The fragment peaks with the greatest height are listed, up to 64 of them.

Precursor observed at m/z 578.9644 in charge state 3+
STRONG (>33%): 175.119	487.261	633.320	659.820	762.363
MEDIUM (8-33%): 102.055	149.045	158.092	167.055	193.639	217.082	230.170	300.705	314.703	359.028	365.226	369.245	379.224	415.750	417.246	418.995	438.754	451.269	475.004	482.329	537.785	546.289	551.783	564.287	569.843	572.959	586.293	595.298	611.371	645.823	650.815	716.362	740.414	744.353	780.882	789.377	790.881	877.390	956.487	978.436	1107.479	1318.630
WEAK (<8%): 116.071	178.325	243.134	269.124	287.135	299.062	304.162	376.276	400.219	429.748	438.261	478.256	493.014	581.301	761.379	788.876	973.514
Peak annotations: y1 +R (175.12), y2 +E (304.16), y3 +L (417.25), y4 +Q(deam) (546.29), y5 +S (633.32), y6 +E (762.36), y7 +D (877.39), y8 +T (978.44), y9 +E (1107.48), b1^2 +(tmt)-R (193.64), b3^2 +LE (314.70), b4^2 +E (379.22), b5^2 +T (429.75), b6 +D (973.51), b6^2 (487.26), b7^2 +E (551.78), b8^2 +S (595.30), b9 +Q(deam) (1318.63), b9^2 (659.82), b10^2 +L (716.36), b11^2 +E (780.88), y1-17 (158.09), y2-17 (287.14), y3-17 (400.22), y6-18 (744.35), b2-17 (482.33), b3-17 (611.37), b4-17 (740.41), b6-17 (956.49), b6-18^2 (478.26), b8-18^2 (586.29), b9-18^2 (650.82), prec-18^3 (572.96), internal-TD (217.08), internal-LE (243.13), immonium E (102.06), cleaved tag (230.17)
Assignment: (tmt)-RLEETDESQ(deam)LER
Certainty: secure, 99%
Formula: C68[13C]4H120N19[15N]O29
Calculated monoisotopic mass: 1733.8635 Da
Matched intensity: 73%
Bond coverage: 10 of 11
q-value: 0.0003

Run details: The sample analysed here came from Mus musculus. Recorded for this sample: strain: C57BL/6J; material: quadriceps muscle; extract: TiO2 phosphopeptide enrichment (acetyl-lysine flow-through); sex: male; mixed groups: young, aged, aged + Corylin, pooled reference. Enzyme used for proteolysis: trypsin. Instrument for these spectra: Orbitrap Fusion Lumos.